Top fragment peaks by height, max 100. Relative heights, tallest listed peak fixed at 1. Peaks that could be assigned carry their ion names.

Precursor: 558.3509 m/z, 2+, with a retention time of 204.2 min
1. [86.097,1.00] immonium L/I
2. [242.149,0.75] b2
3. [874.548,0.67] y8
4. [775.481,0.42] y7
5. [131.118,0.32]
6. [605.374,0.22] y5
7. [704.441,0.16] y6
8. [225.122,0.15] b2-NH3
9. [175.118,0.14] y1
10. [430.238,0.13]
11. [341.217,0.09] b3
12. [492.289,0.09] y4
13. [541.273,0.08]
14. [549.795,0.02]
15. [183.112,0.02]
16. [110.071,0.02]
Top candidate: LQVAVLIFGR - weak, 50%; alternatively IQVAVLIFGR - weak, 50%
The sequence fits with Ile and with Leu.

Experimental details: The analysed material came from Pseudomonas putida KT2440. The protease used was trypsin. Which instrument? LTQ Orbitrap XL.